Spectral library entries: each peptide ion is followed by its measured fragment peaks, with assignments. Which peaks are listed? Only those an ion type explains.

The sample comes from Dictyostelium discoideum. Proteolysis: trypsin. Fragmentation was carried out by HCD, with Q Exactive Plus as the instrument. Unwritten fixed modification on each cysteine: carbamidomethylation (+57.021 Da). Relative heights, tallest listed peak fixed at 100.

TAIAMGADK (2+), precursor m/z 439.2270
129.103;31% [y1-H2O+]
130.086;12% [y1-NH3+]
145.097;100% [a2+]
147.113;16% [y1+]
157.133;13% [internal AI-CO]
173.092;85% [b2+]
175.090;4% [internal AM-CO]
185.129;14% [internal AI]
203.085;3% [internal AM]
244.092;2% [internal GAD]
244.130;4% [y2-H2O+]
260.107;19% [internal AMG]
262.140;25% [y2+]
268.165;3% [b3-H2O+]
286.177;18% [b3+]
331.145;3% [internal AMGA]
333.176;9% [y3+]
353.185;24% [y7++]
357.215;4% [b4+]
375.134;4% [internal MGAD]
388.705;3% [y8++]
390.199;36% [y4+]
521.239;38% [y5+]
592.276;90% [y6+]
705.361;100% [y7+]
776.406;8% [y8+]
Confidence: firm

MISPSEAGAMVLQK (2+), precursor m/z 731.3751
129.066;2% [internal AG]
129.102;11% [y1-H2O+]
130.086;8% [y1-NH3+]
147.113;9% [y1+]
157.097;19% [internal SP-CO]
167.082;5% [internal SP-H2O]
183.114;3% [internal IS-H2O]
185.092;18% [internal SP]
201.124;14% [internal IS]
217.082;5% [internal SE]
217.137;100% [a2+]
242.151;7% [internal LQ]
245.132;39% [b2+]
254.114;9% [internal SPS-H2O]
257.162;8% [y2-H2O+]
258.144;14% [y2-NH3+]
260.107;5% [internal GAM]
270.109;2% [internal SEA-H2O]
272.125;2% [internal SPS]
275.171;10% [y2+]
288.119;2% [internal SEA]
296.125;7% [internal PSE-H2O]
314.137;6% [internal PSE]
332.163;30% [b3+]
341.218;2% [internal VLQ]
359.175;2% [internal GAMV]
385.174;6% [internal PSEA]
388.255;17% [y3+]
487.327;8% [y4+]
565.798;55% [y11++]
609.315;64% [y12++]
618.369;7% [y5+]
645.288;6% [b6+]
689.405;3% [y6+]
722.367;7% [precursor-H2O++]
746.423;25% [y7+]
817.458;23% [y8+]
946.504;10% [y9+]
1033.543;17% [y10+]
1074.515;2% [b11+]
1130.589;36% [y11+]
1217.627;37% [y12+]
Confidence: firm

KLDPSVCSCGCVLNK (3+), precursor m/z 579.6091
129.103;100% [y1-H2O+]
130.086;17% [y1-NH3+]
133.043;78% [immonium C(cam)]
147.113;43% [y1+]
244.130;8% [y2-NH3+]
261.156;57% [y2+]
282.108;5% [internal DPS-H2O]
300.118;5% [internal DPS]
317.127;9% [internal GCV]
357.214;44% [b3+]
374.240;26% [y3+]
378.092;8% [internal CGC]
425.697;5% [y7++]
473.309;17% [y4+]
523.291;25% [b5-H2O+]
541.298;43% [b5+]
549.235;20% [y9++]
612.377;6% [a6+]
622.356;7% [b6-H2O+]
633.346;9% [y5+]
640.364;70% [b6+]
682.297;9% [b12++]
690.362;62% [y6+]
690.811;7% [y12++]
800.399;11% [b7+]
850.398;34% [y7+]
887.426;10% [b8+]
937.424;51% [y8+]
1097.454;11% [y9+]
Confidence: firm

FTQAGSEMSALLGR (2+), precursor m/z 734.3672
129.065;4% [internal AG]
158.092;6% [y1-NH3+]
159.078;3% [internal SA]
172.107;12% [internal QA-CO]
175.120;20% [y1+]
185.128;3% [internal AL]
199.071;4% [internal SE-H2O]
200.103;7% [internal QA]
212.102;6% [internal TQ-H2O]
215.114;4% [y2-NH3+]
216.097;4% [internal AGS]
217.082;3% [internal SE]
221.129;24% [a2+]
227.175;4% [internal LL]
230.114;16% [internal TQ]
231.113;32% [b2-H2O+]
232.140;45% [y2+]
249.123;17% [b2+]
301.150;5% [internal TQA]
328.196;5% [y3-NH3+]
345.224;27% [y3+]
359.171;33% [b3-H2O+]
377.182;21% [b3+]
448.219;26% [b4+]
458.309;27% [y4+]
529.344;12% [y5+]
574.262;4% [b6-H2O+]
601.298;24% [y12-H2O++]
610.309;24% [y12++]
616.378;42% [y6+]
703.309;5% [b7-H2O+]
725.361;28% [precursor-H2O++]
747.418;43% [y7+]
876.467;26% [y8+]
963.498;26% [y9+]
1020.515;100% [y10+]
1074.526;3% [y11-NH3+]
1091.552;85% [y11+]
1202.582;7% [y12-NH3+]
1219.610;21% [y12+]
1236.589;4% [b12+]
Confidence: firm

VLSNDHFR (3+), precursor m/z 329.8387
157.108;3% [y1-H2O+]
158.092;11% [y1-NH3+]
175.119;100% [y1+]
185.165;34% [a2+]
213.160;6% [b2+]
230.127;6% [y3++]
322.188;17% [y2+]
344.662;11% [y5++]
379.666;13% [y6-NH3++]
388.177;73% [y6++]
435.714;6% [y7-H2O++]
444.721;43% [y7++]
459.249;27% [y3+]
574.275;12% [y4+]
688.320;11% [y5+]
775.349;16% [y6+]
Confidence: firm